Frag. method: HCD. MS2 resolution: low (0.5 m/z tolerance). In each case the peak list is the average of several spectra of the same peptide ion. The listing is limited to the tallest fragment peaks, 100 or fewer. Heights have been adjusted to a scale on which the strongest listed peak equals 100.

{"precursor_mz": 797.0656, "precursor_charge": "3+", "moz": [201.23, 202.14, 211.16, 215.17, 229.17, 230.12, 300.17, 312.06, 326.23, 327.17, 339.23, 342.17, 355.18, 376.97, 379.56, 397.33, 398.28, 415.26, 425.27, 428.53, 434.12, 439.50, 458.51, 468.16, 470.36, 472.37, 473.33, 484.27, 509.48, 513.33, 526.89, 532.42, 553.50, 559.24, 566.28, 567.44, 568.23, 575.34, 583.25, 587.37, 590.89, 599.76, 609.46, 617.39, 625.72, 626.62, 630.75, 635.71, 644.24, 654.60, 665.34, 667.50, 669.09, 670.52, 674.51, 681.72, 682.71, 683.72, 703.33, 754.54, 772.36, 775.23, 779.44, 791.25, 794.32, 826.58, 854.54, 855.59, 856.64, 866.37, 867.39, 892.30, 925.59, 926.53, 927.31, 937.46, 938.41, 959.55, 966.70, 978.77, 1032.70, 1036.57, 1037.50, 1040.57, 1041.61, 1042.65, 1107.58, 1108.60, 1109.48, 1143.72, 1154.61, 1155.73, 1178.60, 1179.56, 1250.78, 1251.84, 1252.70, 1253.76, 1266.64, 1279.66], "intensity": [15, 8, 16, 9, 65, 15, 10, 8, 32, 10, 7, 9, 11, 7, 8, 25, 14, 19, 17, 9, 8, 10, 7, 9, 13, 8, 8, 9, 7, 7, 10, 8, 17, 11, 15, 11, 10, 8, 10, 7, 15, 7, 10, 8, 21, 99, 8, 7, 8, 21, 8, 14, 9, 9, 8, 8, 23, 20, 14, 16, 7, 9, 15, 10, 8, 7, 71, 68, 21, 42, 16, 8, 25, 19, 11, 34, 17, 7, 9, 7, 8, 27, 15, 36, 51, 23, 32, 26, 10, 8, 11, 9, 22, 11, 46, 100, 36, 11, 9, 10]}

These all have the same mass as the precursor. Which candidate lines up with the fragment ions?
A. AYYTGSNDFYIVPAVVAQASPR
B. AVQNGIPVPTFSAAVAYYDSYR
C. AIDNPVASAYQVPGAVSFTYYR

AVQNGIPVPTFSAAVAYYDSYR, option B. Matched b and y ion counts: 2 for A, 12 for B and 6 for C.

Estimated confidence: 99%
Explained peaks:
mz,ion
425.27,y3
470.36,b5
703.33,y5
779.44,b8
791.25,precursor-18^3+
866.37,y6
867.39,y6 M+1
925.59,b18^2+
937.46,y7
938.41,y7 M+1
959.55,b10-18
1036.57,y8
1037.50,y8 M+1
1107.58,y9
1108.60,y9 M+1
1178.60,y10
1179.56,y10 M+1